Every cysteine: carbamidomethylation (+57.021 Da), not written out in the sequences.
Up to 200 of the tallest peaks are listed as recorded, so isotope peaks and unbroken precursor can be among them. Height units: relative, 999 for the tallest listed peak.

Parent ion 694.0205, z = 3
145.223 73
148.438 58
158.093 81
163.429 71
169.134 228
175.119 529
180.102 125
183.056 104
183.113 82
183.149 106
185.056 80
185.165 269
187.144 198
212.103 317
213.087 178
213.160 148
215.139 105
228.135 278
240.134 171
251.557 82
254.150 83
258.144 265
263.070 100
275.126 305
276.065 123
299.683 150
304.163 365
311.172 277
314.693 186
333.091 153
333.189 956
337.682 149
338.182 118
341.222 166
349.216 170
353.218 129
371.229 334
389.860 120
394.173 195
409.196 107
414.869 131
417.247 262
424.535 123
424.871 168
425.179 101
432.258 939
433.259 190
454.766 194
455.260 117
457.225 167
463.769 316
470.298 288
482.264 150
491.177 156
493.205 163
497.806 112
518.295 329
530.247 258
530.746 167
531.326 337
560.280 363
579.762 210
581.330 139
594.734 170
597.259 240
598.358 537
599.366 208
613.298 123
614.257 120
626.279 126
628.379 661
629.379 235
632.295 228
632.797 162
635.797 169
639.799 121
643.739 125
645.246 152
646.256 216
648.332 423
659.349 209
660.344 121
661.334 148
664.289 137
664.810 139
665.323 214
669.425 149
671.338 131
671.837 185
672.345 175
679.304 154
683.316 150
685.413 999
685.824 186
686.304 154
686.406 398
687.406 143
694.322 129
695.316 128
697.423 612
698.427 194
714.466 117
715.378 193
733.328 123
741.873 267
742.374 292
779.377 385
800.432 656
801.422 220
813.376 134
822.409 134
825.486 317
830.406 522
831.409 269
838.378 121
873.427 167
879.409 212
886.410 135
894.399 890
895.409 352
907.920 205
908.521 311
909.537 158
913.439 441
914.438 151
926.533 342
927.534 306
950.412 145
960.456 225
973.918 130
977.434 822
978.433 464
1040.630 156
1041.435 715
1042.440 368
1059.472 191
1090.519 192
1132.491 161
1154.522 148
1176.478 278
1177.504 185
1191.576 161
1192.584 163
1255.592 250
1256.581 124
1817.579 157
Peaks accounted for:
m/z 175.119: y1 +R
m/z 304.163: y2 +E
m/z 417.247: y3 +L
m/z 518.295: y4 +T
m/z 665.323: y5 +M[Oxidation]
m/z 779.377: y6 +N
m/z 894.399: y7 +D
m/z 1041.435: y8 +M[Oxidation]
m/z 1154.522: y9 +L
m/z 258.144: b2 +KE
m/z 371.229: b3 +L
m/z 470.298: b4 +V
m/z 598.358: b5 +Q
m/z 299.683: b5^2+
m/z 697.423: b6 +V
m/z 349.216: b6^2+
m/z 825.486: b7 +Q
m/z 926.533: b8 +T
m/z 463.769: b8^2+
m/z 158.093: y1-NH3
m/z 715.378: y6-CH4SO
m/z 830.406: y7-CH4SO
m/z 977.434: y8-CH4SO
m/z 1090.519: y9-CH4SO
m/z 1191.576: y10-CH4SO
m/z 683.316: y11-H2O^2+
m/z 240.134: b2-H2O
m/z 353.218: b3-H2O
m/z 581.330: b5-NH3
m/z 908.521: b8-H2O
m/z 454.766: b8-H2O^2+
m/z 455.260: b8-NH3^2+
m/z 341.222: int. LVQ
m/z 599.366: b5 13C
m/z 698.427: b6 13C
m/z 831.409: y7-CH4SO 13C
m/z 895.409: y7 13C
m/z 927.534: b8 13C
m/z 978.433: y8-CH4SO 13C
m/z 1042.440: y8 13C
m/z 1192.584: y10-CH4SO 13C
Peptide candidates: {"KELVQVQTLM[Oxidation]DNM[Oxidation]TLER": 0.99}
Modified residues: oxidation on M10 and oxidation on M13
Chemical formula: C86H150N24O31S2
Theoretical neutral mass: 2079.0340 Da
Precursor mass error: +2.7 ppm
Intensity explained: 37%
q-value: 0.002
Protein: Early endosome antigen 1 (EEA1, Q15075)
Protein's organism: Homo sapiens
Observed mass: 2079.040 Da

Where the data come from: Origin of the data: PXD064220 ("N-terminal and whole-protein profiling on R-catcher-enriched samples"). The analysed material came from Homo sapiens. Protein cleavage by trypsin. Fragmentation: HCD; instrument: Q Exactive.